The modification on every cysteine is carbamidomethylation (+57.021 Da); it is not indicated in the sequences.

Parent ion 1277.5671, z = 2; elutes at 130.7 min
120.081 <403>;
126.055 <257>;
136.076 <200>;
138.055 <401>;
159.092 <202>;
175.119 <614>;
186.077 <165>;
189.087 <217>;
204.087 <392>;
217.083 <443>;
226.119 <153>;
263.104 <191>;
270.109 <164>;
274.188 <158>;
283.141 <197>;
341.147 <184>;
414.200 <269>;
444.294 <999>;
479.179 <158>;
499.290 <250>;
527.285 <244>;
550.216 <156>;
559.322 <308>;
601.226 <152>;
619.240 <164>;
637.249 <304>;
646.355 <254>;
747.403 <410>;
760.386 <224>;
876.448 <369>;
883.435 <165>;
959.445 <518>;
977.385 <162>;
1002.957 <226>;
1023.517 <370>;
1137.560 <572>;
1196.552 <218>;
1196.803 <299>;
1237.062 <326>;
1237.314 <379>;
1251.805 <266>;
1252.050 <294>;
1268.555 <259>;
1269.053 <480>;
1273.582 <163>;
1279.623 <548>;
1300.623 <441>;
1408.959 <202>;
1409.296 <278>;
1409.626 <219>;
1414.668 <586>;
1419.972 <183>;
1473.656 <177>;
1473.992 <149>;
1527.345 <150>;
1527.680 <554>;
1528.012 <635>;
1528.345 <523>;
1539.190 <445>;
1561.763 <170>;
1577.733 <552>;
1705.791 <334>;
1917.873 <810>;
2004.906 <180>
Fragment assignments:
  175.119 y1 +R
  274.188 y2 +V
  444.294 y4 +GI
  559.322 y5 +N(deam)
  646.355 y6 +S
  747.403 y7 +T
  876.448 y8 +E
  1023.517 y9 +F
  1137.560 y10 +N
  1300.623 y11 +Y
  1414.668 y12 +N
  1577.733 y13 +Y
  1705.791 y15 +GA
  1917.873 y17 +PD
  959.445 y17^2
  2004.906 y18 +S
  1002.957 y18^2
  217.083 b2 +SE
  479.179 b4 +FD
  550.216 b5 +A
  637.249 b6 +S
  977.385 b10
  619.240 b6-H2O
  189.087 a2
  1268.555 p-H2O^2
  1269.053 p-NH3^2
  263.104 internal FD
  270.109 internal PDG
  341.147 internal PDGA
  120.081 F immonium
  136.076 Y immonium
Proposed sequence: SEFDASPDGAYNYNFETSN(deam)GIVR (99%)
Modified residues: deamidation on N19 | Chemical formula: C111H156N28O42 | Measured neutral mass: 2553.120 Da | Stretches of unproven order: S1-E2, F3-D4, P7-D8, G9-A10, G20-I21

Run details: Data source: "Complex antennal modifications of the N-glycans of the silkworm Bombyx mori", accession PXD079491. This one is from Bombyx mori. Proteins were cut into peptides with trypsin. The spectra come from Q Exactive HF, and fragmentation was by HCD.